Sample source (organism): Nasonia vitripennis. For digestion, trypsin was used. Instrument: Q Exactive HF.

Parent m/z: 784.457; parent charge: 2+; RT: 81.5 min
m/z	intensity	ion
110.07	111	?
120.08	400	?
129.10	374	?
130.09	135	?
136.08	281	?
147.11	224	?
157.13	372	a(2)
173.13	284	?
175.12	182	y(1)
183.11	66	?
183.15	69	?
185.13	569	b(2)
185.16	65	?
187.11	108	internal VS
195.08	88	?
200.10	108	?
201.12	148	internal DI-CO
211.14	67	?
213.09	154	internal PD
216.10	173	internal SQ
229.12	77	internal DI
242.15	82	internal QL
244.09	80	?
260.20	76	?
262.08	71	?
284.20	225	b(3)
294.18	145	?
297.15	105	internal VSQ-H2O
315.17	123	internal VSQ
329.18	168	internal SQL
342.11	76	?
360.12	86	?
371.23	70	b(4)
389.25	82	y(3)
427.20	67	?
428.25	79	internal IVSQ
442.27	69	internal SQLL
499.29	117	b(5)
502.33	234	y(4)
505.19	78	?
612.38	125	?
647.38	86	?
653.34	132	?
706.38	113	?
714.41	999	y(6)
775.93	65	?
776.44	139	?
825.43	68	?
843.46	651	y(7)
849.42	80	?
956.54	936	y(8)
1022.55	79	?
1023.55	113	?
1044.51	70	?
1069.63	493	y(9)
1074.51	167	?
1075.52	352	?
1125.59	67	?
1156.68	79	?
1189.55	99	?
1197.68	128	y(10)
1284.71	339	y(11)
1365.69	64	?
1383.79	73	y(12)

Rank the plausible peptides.
#1 AIVSQLLEPDITLR 99%

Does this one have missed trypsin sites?
No site was missed.

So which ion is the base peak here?
The peak at m/z 714.41 is assigned to y(6), which represents the last 6 residues (PDITLR), charge 1+.